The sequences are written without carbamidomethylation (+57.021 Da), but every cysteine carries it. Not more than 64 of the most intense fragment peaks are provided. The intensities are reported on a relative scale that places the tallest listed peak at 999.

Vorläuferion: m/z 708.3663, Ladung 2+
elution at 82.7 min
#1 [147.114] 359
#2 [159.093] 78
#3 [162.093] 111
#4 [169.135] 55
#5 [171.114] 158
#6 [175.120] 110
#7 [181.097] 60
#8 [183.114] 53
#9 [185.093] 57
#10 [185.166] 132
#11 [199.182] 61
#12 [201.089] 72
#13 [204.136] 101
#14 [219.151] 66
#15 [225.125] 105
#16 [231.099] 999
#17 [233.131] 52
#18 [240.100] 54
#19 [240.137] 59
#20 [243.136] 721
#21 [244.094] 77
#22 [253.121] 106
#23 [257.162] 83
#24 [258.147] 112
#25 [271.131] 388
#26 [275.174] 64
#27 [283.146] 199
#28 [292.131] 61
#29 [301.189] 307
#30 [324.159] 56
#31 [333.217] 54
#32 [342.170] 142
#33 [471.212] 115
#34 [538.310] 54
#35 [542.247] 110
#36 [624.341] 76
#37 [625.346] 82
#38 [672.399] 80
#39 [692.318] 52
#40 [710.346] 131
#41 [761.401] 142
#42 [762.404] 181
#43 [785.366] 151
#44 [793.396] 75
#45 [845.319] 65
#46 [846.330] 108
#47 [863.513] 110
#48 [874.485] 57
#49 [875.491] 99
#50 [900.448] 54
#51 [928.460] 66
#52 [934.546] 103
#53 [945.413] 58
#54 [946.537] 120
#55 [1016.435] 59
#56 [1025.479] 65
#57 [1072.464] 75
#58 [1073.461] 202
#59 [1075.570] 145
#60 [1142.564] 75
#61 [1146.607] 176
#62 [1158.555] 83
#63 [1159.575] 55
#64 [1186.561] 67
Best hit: [Acetyl]-DLAEAIHSYVQK, probability 65%; or none of these, probability 35%
Measured neutral mass: 1414.718 Da
Assigned peaks:
mz,ion
147.11,y1
275.17,y2
624.34,y5
761.40,y6
874.49,y7
271.13,b2
342.17,b3
471.21,b4
542.25,b5
257.16,y2-18
258.15,y2-17
253.12,b2-18
324.16,b3-18
243.14,a2

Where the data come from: Origin (species): Bombyx mori. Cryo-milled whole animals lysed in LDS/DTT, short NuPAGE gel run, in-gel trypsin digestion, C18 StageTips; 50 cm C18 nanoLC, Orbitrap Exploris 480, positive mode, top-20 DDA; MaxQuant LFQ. Sample conditions: material: whole animal; time: egg, freshly laid (white); stage: egg. Proteolytic enzyme: trypsin. MS/MS on Orbitrap Exploris 480, fragmentation by HCD.